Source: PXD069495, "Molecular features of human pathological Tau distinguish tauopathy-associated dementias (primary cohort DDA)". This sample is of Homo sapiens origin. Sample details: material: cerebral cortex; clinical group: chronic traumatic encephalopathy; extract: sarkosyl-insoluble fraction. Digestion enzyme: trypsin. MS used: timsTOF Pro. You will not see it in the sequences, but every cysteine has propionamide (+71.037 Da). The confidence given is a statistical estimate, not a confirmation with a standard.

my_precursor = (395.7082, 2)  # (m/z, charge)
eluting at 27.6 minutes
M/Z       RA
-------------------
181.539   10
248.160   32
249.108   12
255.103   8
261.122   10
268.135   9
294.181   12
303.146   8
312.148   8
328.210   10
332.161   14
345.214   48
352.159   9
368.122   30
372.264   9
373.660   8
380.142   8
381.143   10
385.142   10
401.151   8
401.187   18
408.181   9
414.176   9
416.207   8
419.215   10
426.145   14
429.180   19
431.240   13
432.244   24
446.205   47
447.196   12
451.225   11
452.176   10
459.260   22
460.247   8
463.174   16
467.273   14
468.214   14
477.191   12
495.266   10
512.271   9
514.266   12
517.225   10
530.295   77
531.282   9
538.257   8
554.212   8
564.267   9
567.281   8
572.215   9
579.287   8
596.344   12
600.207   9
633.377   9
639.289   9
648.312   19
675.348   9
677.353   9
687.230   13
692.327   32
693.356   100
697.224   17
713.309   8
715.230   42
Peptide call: PYANPTK
Confidence: secure
Intensity explained: 37%; Protein: Heterogeneous nuclear ribonucleoprotein M (HNRNPM, P52272); Measured neutral mass: 789.402 Da; Peptide ends: one end was not made by the enzyme
Fragment annotation: y2 248.16 | y3 345.21 | y4 459.26 | y5 530.30 | y6 693.36 | b2 261.12 | b3 332.16 | b4 446.21 | y6-H2O 675.35 | b4-NH3 429.18